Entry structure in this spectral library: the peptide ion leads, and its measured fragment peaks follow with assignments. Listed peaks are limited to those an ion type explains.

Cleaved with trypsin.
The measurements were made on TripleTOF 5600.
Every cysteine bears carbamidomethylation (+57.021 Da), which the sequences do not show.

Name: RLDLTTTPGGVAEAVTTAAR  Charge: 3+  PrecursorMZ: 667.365
212.104 20 [PGG internal]
246.156 7 [y2]
272.124 7 [AEA internal]
311.173 14 [PGGV internal]
317.193 14 [y3]
385.216 24 [b3]
392.225 6 [b7-H2O++]
418.240 34 [y4]
498.304 11 [b4]
511.249 9 [PGGVAE internal]
519.288 94 [y5]
591.827 10 [b12++]
599.348 10 [b5]
600.320 30 [y13++]
618.355 60 [y6]
656.353 19 [b13++]
682.376 18 [b6-H2O]
689.394 81 [y7]
700.393 18 [b6]
783.427 25 [b7-H2O]
800.437 5 [y8-H2O]
801.440 100 [b7]
818.442 85 [y8]
889.473 79 [y9]
955.527 10 [b9]
988.529 7 [y10]
1012.540 10 [b10]
1084.580 7 [y12-H2O]
1102.582 9 [y12]
1111.606 50 [b11]
1182.634 24 [b12]
1199.642 18 [y13]
1311.693 8 [b13]
1382.727 17 [b14]
1481.799 8 [b15]
Estimated probability: 0.99

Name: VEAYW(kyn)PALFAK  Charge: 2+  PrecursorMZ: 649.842
102.055 4 [Imm-E]
120.083 3 [Imm-F]
129.102 5 [y1-H2O]
130.085 3 [y1-NH3]
136.077 15 [Imm-Y]
169.098 6 [PA internal]
201.123 27 [a2]
218.151 13 [y2]
229.117 60 [b2]
282.181 18 [PAL internal]
288.134 5 [W(kyn)P internal]
300.153 27 [b3]
354.145 12 [YW(kyn) internal]
359.175 4 [W(kyn)PA internal]
365.223 17 [y3]
463.226 9 [b4]
478.299 9 [y4]
640.831 4 [p-H2O++]
646.390 96 [y6]
653.296 4 [b5]
819.430 6 [y7-NH3]
836.470 31 [y7]
999.534 30 [y8]
1070.568 100 [y9]
1081.518 5 [b9]
1199.619 12 [y10]
Estimated probability: 0.90